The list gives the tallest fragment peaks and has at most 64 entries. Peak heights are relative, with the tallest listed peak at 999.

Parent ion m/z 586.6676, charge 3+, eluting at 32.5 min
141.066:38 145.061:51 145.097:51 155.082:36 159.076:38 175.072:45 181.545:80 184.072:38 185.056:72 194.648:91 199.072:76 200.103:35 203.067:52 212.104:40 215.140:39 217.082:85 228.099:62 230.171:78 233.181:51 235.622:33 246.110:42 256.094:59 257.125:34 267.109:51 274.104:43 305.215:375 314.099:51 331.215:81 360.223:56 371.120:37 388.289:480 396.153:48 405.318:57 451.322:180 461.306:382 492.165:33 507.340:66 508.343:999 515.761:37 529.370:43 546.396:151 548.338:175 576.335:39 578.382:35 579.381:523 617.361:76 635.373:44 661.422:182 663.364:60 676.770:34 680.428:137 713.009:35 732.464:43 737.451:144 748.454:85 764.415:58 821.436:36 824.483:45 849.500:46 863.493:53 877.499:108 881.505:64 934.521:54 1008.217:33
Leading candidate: LK(tmtpro)DSEGSGTAGK(tmtpro) - 0.99
Monoisotopic mass: 1756.9816 Da; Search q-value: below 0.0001; Protein: Intersectin-1 (Itsn1, Q9Z0R4); Residues: 1050-1061; Protein's organism: Mus musculus
Ions assigned: 451.322 y1 | 508.343 y2 | 579.381 y3 | 680.428 y4 | 737.451 y5 | 824.483 y6 | 881.505 y7 | 546.396 b2 | 661.422 b3 | 331.215 b3++ | 748.454 b4 | 877.499 b5 | 934.521 b6 | 360.223 y5-H2O++ | 863.493 y7-H2O | 529.370 b2-NH3 | 849.500 a5 | 141.066 internal GT-H2O | 145.061 internal GS | 159.076 internal GT | 175.072 internal DS-CO | 185.056 internal DS-H2O | 199.072 internal SE-H2O | 203.067 internal DS | 217.082 internal SE | 228.099 internal SGT-H2O | 246.110 internal SGT | 256.094 internal SEG-H2O | 274.104 internal SEG | 548.338 internal K(tmtpro)D | 617.361 internal K(tmtpro)DS-H2O | 635.373 internal K(tmtpro)DS | 764.415 internal K(tmtpro)DSE | 305.215 whole tag

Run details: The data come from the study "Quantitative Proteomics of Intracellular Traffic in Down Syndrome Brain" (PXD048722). Sample species: Mus musculus. Sample details: strain: Ts65Dn x B6C3F1 offspring; material: cerebral cortex synaptic fraction; extract: Triton-insoluble synaptic fraction. Cleaved with trypsin. Instrument for these spectra: Orbitrap Fusion.